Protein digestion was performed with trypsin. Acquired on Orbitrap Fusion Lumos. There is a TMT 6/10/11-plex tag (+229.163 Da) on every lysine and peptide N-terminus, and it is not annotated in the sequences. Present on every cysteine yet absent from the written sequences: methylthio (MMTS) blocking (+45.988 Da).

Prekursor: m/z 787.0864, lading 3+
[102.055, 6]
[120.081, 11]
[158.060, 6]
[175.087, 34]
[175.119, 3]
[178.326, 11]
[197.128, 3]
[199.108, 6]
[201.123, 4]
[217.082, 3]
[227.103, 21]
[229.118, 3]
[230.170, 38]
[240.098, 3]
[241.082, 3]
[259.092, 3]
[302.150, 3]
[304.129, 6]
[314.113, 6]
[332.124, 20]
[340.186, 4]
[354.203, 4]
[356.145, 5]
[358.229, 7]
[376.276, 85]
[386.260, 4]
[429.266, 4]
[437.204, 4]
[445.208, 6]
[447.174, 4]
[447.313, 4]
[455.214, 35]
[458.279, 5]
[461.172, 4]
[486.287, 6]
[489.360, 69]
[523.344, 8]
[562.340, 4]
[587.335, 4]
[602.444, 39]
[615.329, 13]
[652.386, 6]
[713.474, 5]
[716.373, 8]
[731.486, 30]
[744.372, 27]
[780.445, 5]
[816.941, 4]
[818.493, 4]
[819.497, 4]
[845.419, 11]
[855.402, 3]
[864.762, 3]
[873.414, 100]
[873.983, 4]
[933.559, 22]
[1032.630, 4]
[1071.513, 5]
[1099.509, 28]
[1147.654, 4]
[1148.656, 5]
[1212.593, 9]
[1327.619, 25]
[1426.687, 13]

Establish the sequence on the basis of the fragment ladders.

Precursor m/z 787.0864 at 3+ works out to 2358.237 Da neutral mass.

y series, read from the C-terminus, beginning at water plus a proton (19.018):
y1 376.276: +357.258 = K(+229.16)
y2 489.360: +113.084 = L/I
y3 602.444: +113.084 = L/I
y4 731.486: +129.042 = E
y ion 933.559: +202.073 = a gap that could be A + M, or D + S
y ion 1032.630: +99.071 = V
y ion 1147.654: +115.024 = D
Difference between MH+ and the last y ion: 1211.59 = an unread stretch

With a proton (1.007) as the starting point, the b ladder from the N-terminus reads:
b1 358.229: +357.222 = Q with the terminal +229.16
b2 486.287: +128.058 = Q
b3 615.329: +129.042 = E
b4 744.372: +129.043 = E
b5 873.414: +129.042 = E
b7 1099.509: +226.095 = a gap that could be E + P
b8 1212.593: +113.084 = L/I
b9 1327.619: +115.026 = D
b10 1426.687: +99.068 = V

From these steps alone: QQEEE[226.095 Da]LDV[202.073 Da]ELLK. Any L could be I.

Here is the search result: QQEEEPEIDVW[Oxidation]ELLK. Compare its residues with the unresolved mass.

- PE: calculated 226.095, observed 226.095
- W[Oxidation]: calculated 202.074, observed 202.073
The whole peptide comes to 2358.236 Da, against 2358.237 measured.

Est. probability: 0.90
Peak assignments:
102.055: Imm-E
199.108: int. EP-CO
201.123: int. ID-CO
227.103: int. EP
229.118: int. ID
230.170: intact tag
241.082: int. EE-H2O
259.092: int. EE
302.150: int. VW[Oxidation]
304.129: int. W[Oxidation]E-CO
314.113: int. W[Oxidation]E-H2O
332.124: int. W[Oxidation]E
340.186: int. PEI
356.145: int. EEP
358.229: b1
376.276: y1
445.208: int. W[Oxidation]EL
455.214: int. PEID
458.279: y5-H2O++
486.287: b2
489.360: y2
587.335: a3
602.444: y3
615.329: b3
713.474: y4-H2O
716.373: a4
731.486: y4
744.372: b4
845.419: a5
855.402: b5-H2O
873.414: b5
933.559: y5
1032.630: y6
1071.513: a7
1099.509: b7
1147.654: y7
1148.656: y7 13C
1212.593: b8
1327.619: b9
1426.687: b10